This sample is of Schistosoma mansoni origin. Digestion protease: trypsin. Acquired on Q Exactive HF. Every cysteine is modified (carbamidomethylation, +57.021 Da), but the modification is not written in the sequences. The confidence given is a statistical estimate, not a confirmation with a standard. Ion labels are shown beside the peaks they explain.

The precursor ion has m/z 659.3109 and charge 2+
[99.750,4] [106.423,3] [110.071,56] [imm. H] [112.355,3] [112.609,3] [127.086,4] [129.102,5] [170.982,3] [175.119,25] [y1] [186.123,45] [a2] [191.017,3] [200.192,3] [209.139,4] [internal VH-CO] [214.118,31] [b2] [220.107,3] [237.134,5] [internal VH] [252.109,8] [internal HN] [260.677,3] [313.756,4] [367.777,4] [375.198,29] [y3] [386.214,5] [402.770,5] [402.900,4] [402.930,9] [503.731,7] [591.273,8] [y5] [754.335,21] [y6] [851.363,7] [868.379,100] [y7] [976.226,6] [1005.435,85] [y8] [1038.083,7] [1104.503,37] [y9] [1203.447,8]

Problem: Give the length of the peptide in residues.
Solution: Number of residues: 11.

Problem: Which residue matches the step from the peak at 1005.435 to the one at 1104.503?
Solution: The difference is 99.068, which corresponds to valine (V), residue mass 99.068.

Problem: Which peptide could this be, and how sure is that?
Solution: {"NVVHNYTDAER": "almost certain"}

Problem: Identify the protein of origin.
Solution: ENTH domain-containing protein (A0A5K4F3V8), residues 9 to 19 (not unique: other genes encoding it, 1).